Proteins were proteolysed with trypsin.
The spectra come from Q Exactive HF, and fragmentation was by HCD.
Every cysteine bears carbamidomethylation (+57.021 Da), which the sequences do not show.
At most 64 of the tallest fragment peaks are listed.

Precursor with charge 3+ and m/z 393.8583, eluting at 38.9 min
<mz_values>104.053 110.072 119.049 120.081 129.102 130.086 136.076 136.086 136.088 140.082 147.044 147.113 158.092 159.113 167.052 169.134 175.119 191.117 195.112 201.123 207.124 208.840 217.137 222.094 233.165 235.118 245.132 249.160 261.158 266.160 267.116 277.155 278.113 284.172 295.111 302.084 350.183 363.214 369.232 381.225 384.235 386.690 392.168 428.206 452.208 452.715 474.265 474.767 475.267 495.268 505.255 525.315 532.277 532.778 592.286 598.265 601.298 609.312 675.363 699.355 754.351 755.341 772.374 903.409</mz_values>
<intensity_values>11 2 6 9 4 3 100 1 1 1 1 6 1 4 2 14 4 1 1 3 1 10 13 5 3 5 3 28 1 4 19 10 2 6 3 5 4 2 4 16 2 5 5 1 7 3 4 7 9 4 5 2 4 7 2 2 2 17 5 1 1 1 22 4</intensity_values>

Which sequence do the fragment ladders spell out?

The precursor has m/z 393.8583 and charge 3+, which gives a neutral mass of 1178.553 Da.

y series | from C-terminus | start H2O + H+ (19.018):
y1 147.113: +128.095 = K
y2 284.172: +137.059 = H
y3 381.225: +97.053 = P
y4 495.268: +114.043 = N
y5 609.312: +114.044 = N
y6 772.374: +163.062 = Y
y7 903.409: +131.035 = M
Gap between the last y ion and the whole peptide (MH+): 276.15 = a mass that would fit L/I + Y

These steps get as far as [gap 276.15]MYNNPHK, leaving the gaps open.

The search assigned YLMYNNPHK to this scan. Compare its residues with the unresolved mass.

Gap 276.15 -> YL (276.147)
Peptide mass: 1178.554 Da (calculated).

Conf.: 99%
Fragment assignments:
| m/z | ion |
|---|---|
| 147.113 | y1 |
| 284.172 | y2 |
| 381.225 | y3 |
| 191.117 | y3^2 |
| 495.268 | y4 |
| 609.312 | y5 |
| 772.374 | y6 |
| 386.690 | y6^2 |
| 903.409 | y7 |
| 452.208 | y7^2 |
| 277.155 | b2 |
| 129.102 | y1-H2O |
| 130.086 | y1-NH3 |
| 266.160 | y2-H2O |
| 363.214 | y3-H2O |
| 592.286 | y5-NH3 |
| 755.341 | y6-NH3 |
| 249.160 | a2 |
| 207.124 | int. PH-CO |
| 217.137 | int. LM-CO |
| 235.118 | int. PH |
| 245.132 | int. LM |
| 267.116 | int. MY-CO |
| 278.113 | int. YN |
| 295.111 | int. MY |
| 104.053 | imm(M) |
| 110.072 | imm(H) |
| 136.076 | imm(Y) |